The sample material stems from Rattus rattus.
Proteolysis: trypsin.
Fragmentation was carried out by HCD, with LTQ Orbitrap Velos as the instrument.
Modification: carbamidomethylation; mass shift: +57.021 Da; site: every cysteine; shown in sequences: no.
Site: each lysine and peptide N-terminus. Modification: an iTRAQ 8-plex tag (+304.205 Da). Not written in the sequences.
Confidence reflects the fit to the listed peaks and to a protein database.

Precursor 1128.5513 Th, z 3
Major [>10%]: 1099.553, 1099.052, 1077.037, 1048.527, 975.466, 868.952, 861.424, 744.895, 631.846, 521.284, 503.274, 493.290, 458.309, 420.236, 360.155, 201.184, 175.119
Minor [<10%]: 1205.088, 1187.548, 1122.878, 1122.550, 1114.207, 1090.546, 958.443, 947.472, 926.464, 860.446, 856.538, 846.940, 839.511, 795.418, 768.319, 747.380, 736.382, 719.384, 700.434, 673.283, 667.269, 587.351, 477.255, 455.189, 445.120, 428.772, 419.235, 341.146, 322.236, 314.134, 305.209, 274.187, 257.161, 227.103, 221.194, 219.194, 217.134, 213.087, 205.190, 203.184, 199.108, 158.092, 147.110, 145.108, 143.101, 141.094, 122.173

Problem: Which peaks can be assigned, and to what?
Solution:
y1	175.119
y2	274.187
y4	458.309
y5	587.351
y6	700.434
y7	856.538
y7++	428.772
y8++	493.290
y10++	631.846
y12++	744.895
y13++	795.418
y14++	868.952
y15++	926.464
y17++	1048.527
y18++	1099.052
y20++	1205.088
b1	420.236
b2	521.284
b4	747.380
b5	861.424
b6	975.466
b8	1187.548
y1-NH3	158.092
y2-NH3	257.161
y7-NH3	839.511
y12-NH3++	736.382
y14-NH3++	860.446
y18-NH3++	1090.546
b2-H2O	503.274
b6-NH3	958.443
a4	719.384
a6	947.472
p-H2O+++	1122.550
p-NH3+++	1122.878
TP internal	199.108
PD internal	213.087
PE internal	227.103
PDT internal	314.134
PEN internal	341.146
PFD internal	360.155
PENN internal	455.189
PENNPD internal	667.269
PDTPFD internal	673.283
whole tag	305.209
y18++ M+1	1099.553

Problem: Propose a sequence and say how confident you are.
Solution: DTPENNPDTPFDFTPENYERIEAIVR
Estimated confidence: confident, 99%

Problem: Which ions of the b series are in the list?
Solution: b1, b2, b4, b5, b6 and b8.